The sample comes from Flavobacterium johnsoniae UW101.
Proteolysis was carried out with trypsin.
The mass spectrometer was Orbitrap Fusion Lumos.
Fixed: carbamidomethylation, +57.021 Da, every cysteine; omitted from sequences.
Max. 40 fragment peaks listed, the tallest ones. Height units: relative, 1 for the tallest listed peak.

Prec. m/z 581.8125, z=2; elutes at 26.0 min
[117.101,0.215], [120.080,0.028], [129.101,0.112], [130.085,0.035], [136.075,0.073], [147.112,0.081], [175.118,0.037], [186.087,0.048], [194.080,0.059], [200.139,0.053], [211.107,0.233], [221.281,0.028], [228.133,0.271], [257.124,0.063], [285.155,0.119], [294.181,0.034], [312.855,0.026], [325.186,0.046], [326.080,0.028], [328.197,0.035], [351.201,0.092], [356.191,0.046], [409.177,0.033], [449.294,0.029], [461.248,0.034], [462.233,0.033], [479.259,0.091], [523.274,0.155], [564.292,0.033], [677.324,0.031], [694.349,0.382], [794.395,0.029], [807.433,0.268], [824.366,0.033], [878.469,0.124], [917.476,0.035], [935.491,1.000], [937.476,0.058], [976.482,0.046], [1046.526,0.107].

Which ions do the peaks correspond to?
{"120.08": "imm(F)", "129.10": "y1-H2O", "130.09": "y1-NH3", "147.11": "y1", "186.09": "internal-QG", "200.14": "a2", "211.11": "b2-NH3", "228.13": "b2", "257.12": "internal-QQ", "285.16": "b3", "294.18": "y2", "328.20": "a4", "351.20": "y3", "356.19": "b4", "461.25": "y4-H2O", "462.23": "y4-NH3", "479.26": "y4", "523.27": "y10-H2O²⁺", "677.32": "y6-NH3", "694.35": "y6", "807.43": "y7", "878.47": "y8", "917.48": "y9-H2O", "935.49": "y9", "1046.53": "y10-NH3"}

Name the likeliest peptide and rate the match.
1. VQGAISQQGFK (prob. 0.99)

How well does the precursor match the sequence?
The m/z calculates to 581.8144, so the error is -3.2 ppm.

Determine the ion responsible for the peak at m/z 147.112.
The peak at m/z 147.112 comes from y1, that is, the last residue (K), charge 1+.

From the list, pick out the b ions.
b2, b3 and b4.

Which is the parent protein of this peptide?
SusC-like TonB-dependent receptor (Fjoh_0736, A5FLZ8), residues 596 to 606.